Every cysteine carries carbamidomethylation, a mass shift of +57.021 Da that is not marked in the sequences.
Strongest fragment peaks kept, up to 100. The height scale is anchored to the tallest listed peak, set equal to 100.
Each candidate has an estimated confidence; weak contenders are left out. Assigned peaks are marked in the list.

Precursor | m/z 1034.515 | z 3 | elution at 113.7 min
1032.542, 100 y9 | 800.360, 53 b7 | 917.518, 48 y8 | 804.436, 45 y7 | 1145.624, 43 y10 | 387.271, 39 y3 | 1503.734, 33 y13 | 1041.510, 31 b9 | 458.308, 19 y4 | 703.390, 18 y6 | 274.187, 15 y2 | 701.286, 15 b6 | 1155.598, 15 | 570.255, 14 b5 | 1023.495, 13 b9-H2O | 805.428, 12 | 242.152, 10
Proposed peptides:
1. TPNQEMVLQLQTSQDDQLDLTNMALVR: 99%
Molecular formula: C129H217N37O47S2 | Intensity explained: 93% | Backbone bonds with an ion: 13 of 26 | From protein: YfhO family protein (IGS65_007125, A0AAX1K1T0) | Protein's organism: Streptococcus mutans | Neutral mass: 3100.523 Da

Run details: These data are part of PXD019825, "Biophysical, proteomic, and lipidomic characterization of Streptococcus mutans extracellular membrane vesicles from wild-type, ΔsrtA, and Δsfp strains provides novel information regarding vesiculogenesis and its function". Species of origin: Streptococcus mutans serotype C. Proteins were digested with trypsin. Tandem mass spectra were obtained on Q Exactive HF.